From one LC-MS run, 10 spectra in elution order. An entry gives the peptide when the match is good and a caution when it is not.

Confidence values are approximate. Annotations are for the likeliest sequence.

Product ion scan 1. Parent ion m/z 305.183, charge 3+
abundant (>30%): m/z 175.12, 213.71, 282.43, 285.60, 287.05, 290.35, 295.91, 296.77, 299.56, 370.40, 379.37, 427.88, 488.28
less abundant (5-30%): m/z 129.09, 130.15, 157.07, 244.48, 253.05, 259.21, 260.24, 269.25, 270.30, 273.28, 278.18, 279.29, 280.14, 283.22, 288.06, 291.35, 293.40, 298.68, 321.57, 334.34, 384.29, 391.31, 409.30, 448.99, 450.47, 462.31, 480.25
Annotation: y1 +R 175.12, y2 +D 290.35, y3 +T 391.31, y4 +P 488.28, y6++ +LR 379.37, b2 +RL 270.30, b3++ +R 213.71, b6++ +PTD 370.40, y1-H2O 157.07, y2-NH3 273.28, prec-H2O+++ 299.56
Proposed sequence: RLRPTDR
Reliability: 0.99
Mods: none

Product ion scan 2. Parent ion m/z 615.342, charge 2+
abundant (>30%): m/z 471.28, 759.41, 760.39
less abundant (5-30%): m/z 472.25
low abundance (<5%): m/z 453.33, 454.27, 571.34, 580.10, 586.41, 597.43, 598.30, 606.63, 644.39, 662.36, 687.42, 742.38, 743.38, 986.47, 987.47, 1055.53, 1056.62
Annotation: y4 471.28, b5 644.39, b6 +D 759.41, b9 +PAQ 1055.53, y4-NH3 454.27, y8-NH3 986.47, y4 iso1 472.25, b6 iso1 760.39, y8-NH3 iso1 987.47, b9 iso1 1056.62
Proposed sequence: ILFNRDPAQR
Reliability: 0.90
Mods: none; Protein match: UPF0182 protein Rv3193c (Rv3193c, P9WFL3); Protein's organism: Mycobacterium tuberculosis

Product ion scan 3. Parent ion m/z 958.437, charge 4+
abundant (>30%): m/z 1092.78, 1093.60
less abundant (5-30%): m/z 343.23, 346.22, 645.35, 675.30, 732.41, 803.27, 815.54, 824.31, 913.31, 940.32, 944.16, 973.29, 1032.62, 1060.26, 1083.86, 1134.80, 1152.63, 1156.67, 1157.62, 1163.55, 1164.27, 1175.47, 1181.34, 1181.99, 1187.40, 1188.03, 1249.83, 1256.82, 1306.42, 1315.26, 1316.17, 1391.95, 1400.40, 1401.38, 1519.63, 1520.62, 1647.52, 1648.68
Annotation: y3 +APR 343.23, y6 +SQS 645.35, y7 +S 732.41, y10 +TQA 1032.62, y16++ 815.54, y22++ 1092.78, y25++ +GEQ 1249.83, b4 346.22, b17 1519.63, b18 +Q 1647.52, b18++ 824.31, b21++ +PAA 944.16, b28++ 1315.26, b30++ +GI 1400.40, y23++ or b25-H2O++ 1156.67, b17 iso1 1520.62, b18 iso1 1648.68
Proposed sequence: NSGSPAGSEDASTDGGEQPAAADEQSLVGITQASSQSAPR
Reliability: 0.90
Mods: none; Protein match: Protein translocase subunit SecF (secF, P9WGN9); Protein's organism: Mycobacterium tuberculosis

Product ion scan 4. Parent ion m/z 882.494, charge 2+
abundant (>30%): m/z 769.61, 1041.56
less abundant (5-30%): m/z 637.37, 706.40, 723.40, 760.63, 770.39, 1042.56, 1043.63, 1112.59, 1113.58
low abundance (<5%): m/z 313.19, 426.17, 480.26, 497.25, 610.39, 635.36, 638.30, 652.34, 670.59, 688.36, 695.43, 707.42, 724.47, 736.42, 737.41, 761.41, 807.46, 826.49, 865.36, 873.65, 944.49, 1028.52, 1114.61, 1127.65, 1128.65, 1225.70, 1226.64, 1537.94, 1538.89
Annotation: y5 637.37, y6 +V 736.42, y7 +A 807.46, y8 +H 944.49, y9 +P 1041.56, y10 +A 1112.59, y11 +L 1225.70, y12++ +N 670.59, y14 +PT 1537.94, y14++ 769.61, b6 652.34, b7 +A 723.40, b10 +PHA 1028.52, b11 +V 1127.65, y14-H2O++ 760.63, b6-NH3 635.36, b7-NH3 706.40, a7 695.43, prec-H2O++ 873.65, y5 iso1 638.30, b7-NH3 iso1 707.42, b7 iso1 724.47, y9 iso1 1042.56, y10 iso1 1113.58, b11 iso1 1128.65, y11 iso1 1226.64, y14 iso1 1538.89
Proposed sequence: LLPTNLAPHAVGELYR
Reliability: 0.99
Mods: none; Protein match: ESX-3 secretion system protein EccC3 (eccC3, P9WNA9); Protein's organism: Mycobacterium tuberculosis

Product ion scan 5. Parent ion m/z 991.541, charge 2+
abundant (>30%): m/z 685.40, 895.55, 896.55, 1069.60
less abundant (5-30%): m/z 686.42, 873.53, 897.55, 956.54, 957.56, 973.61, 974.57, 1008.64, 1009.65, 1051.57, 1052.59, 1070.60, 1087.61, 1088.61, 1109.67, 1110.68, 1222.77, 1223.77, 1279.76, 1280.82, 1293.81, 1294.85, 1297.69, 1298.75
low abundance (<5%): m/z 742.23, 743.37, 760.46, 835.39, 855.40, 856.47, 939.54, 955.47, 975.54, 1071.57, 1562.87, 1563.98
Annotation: y6 685.40, y8 +PI 895.55, y9 +I 1008.64, y10 +T 1109.67, y11 +L 1222.77, y12 +A 1293.81, b8 760.46, b9 +L 873.53, b10 +T 974.57, b11 +I 1087.61, b13 +PI 1297.69, b9-H2O 855.40, b10-H2O 956.54, b11-H2O 1069.60, b13-H2O 1279.76, y6 iso1 686.42, y8 iso1 896.55, b10 iso1 975.54, y9 iso1 1009.65, b11 iso1 1088.61, y10 iso1 1110.68, y11 iso1 1223.77, y12 iso1 1294.85, b13 iso1 1298.75
Proposed sequence: SFANPTAALTIPIPGELNR
Reliability: 0.90
Mods: none; Protein match: Glycerol-3-phosphate dehydrogenase 1 (glpD1, P9WN81); Protein's organism: Mycobacterium tuberculosis

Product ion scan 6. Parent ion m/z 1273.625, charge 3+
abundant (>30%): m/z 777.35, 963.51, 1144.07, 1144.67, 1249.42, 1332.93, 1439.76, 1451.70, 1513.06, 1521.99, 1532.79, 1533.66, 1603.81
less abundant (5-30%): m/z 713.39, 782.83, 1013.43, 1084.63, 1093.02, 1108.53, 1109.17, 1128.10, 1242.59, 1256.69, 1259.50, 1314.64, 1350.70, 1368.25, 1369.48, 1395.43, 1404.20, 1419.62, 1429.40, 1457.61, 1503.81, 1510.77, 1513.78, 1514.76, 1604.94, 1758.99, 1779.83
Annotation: y7 777.35, y9 +GE 963.51, y13 1350.70, y14 +T 1451.70, y15++ +I 782.83, y21++ 1108.53, y22++ +A 1144.07, y25++ +ETM[+15.9949] 1332.93, y26++ +A 1368.25, b11 1084.63, b15 1532.79, b16 +A 1603.81, b22++ 1128.10, b26++ 1314.64, b29++ +TQG 1457.61, b30++ +E 1521.99, b35++ 1779.83, b15-H2O 1514.76, b30-H2O++ 1513.06, a13 1256.69, b15 iso1 1533.66, b16 iso1 1604.94
Proposed sequence: VADSDLIDIAAAETM[+15.9949]APDQVVLITTGTQGEPM[+15.9949]SALSR
Reliability: 0.90
Mods: oxidation on M15 and oxidation on M32; Protein match: Ribonuclease J (rnj, P9WGZ9); Protein's organism: Mycobacterium tuberculosis

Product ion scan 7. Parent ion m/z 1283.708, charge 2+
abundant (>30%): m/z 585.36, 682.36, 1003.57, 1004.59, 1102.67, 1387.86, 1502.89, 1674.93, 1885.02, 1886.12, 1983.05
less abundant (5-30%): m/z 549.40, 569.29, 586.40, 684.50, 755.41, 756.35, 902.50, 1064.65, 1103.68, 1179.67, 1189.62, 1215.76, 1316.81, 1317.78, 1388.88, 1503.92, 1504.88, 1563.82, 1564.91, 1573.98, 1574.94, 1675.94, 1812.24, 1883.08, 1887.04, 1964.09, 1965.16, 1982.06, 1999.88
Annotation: y5 585.36, y6 +V 684.50, y7 +A 755.41, y8 +F 902.50, y9 +T 1003.57, y10 +V 1102.67, y11 +L 1215.76, y12 +T 1316.81, y13 +A 1387.86, y14 +D 1502.89, y15 +A 1573.98, y16 +T 1674.93, y18 +PI 1885.02, b7 682.36, b11 1064.65, b12 +D 1179.67, b16 1563.82, b19 +TFA 1883.08, b20 +V 1982.06, b6-H2O 549.40, b20-H2O 1964.09, y5 iso1 586.40, y7 iso1 756.35, y9 iso1 1004.59, y10 iso1 1103.68, y12 iso1 1317.78, y13 iso1 1388.88, y14 iso1 1503.92, b16 iso1 1564.91, y15 iso1 1574.94, y16 iso1 1675.94, y18 iso1 1886.12, b20-H2O iso1 1965.16, b20 iso1 1983.05
Proposed sequence: IPVASVDPITADATLVTFAVPEALR
Reliability: 0.99
Mods: none

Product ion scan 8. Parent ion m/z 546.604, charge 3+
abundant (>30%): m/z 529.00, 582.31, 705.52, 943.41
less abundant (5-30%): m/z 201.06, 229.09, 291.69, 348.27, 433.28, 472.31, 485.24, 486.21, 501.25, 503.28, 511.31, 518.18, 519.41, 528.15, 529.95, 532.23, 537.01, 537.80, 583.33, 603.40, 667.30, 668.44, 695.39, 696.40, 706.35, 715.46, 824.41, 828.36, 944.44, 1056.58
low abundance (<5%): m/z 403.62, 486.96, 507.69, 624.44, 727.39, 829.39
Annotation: y3 +FYR 485.24, y4 +P 582.31, y4++ 291.69, y5 +L 695.39, y5++ 348.27, y6 +E 824.41, y7++ +F 486.21, y9++ +YA 603.40, y11++ +GF 705.52, b2 +DL 229.09, b4 +GF 433.28, b6 +YA 667.30, b8 +FE 943.41, b8++ 472.31, b9 +L 1056.58, b9++ 529.00, a2 201.06, y4 iso1 583.33, b8 iso1 944.44
Proposed sequence: DLGFYAFELPFYR
Reliability: 0.99
Mods: none; Protein match: UPF0182 protein Rv3193c (Rv3193c, P9WFL3); Protein's organism: Mycobacterium tuberculosis

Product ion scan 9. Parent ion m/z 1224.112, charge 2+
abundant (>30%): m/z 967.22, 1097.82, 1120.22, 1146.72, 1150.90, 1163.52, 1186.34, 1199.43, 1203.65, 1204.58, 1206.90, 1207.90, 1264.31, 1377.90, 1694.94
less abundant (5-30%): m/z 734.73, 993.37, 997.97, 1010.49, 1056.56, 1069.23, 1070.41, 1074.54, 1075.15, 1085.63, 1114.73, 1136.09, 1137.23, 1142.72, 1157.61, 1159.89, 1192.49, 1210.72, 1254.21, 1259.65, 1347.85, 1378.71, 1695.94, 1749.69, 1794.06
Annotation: y13 1377.90, y16 +EST 1694.94, y17 +V 1794.06, y21++ 1074.54, b10 1070.41, a12 1210.72, y13 iso1 1378.71, y16 iso1 1695.94
Proposed sequence: WLPDAAVESTPATAVLMMAVMDK
Reliability: 0.60

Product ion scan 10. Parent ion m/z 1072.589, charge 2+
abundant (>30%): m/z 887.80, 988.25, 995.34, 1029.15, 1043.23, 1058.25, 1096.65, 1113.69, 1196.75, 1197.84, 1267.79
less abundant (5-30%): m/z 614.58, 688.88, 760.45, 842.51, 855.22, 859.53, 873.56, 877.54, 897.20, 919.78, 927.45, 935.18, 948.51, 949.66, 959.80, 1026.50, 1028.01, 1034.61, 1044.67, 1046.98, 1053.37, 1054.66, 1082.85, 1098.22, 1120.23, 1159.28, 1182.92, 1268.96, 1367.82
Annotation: y6 760.45, y7 +L 873.56, y10 +PLL 1196.75, y11 +A 1267.79, b9 877.54, b10 +A 948.51, b9-H2O 859.53, b14-NH3 1367.82, b10 iso1 949.66, y10 iso1 1197.84, y11 iso1 1268.96
Proposed sequence: DQATASFGVAPLLLWQVATR
Reliability: 0.60

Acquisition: The sample comes from Mycobacterium tuberculosis variant bovis BCG. Sample details: strain: BCG; material: membrane vesicles; extract: SDS-PAGE in-gel tryptic digest. Protein digestion was performed with trypsin. For these measurements the instrument was LTQ Orbitrap Velos Pro. The fragment scans are low resolution (about ±0.5 m/z).